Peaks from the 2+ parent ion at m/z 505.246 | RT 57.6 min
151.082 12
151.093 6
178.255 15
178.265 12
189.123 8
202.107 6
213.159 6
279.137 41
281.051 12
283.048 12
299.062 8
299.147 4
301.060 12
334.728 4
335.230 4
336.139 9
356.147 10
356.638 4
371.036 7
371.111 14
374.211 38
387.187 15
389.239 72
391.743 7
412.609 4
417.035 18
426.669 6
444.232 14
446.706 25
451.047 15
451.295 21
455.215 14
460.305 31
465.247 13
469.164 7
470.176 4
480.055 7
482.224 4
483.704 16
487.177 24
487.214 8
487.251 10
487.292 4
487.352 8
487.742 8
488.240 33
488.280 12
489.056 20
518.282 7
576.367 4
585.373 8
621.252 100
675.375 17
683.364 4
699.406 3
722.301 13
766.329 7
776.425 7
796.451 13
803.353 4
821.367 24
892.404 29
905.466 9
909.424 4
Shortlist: {"SEQFETVAV": "very strong"}
Mods: none | Elemental formula: C44H68N10O17 | Calculated monoisotopic mass: 1008.4764 Da | Explained intensity: 28% | Bonds covered: 5 of 8 | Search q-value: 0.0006 | Protein's organism: Homo sapiens | Observed mass: 1008.477 Da | Order not shown by the fragments: S1-F4
Assigned peaks:
189.123  y2
389.239  y4
518.282  y5
621.252  b5
722.301  b6
803.353  b7-H2O
821.367  b7
892.404  b8

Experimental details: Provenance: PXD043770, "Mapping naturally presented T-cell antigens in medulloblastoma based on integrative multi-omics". The sample originates from Homo sapiens. Recorded for this sample: material: brain tumor tissue; clinical group: medulloblastoma; extract: HLA class I immunoprecipitation (W6/32). A protease was not used on the sample before the peptides were measured. Acquisition: CID on Orbitrap Fusion Lumos.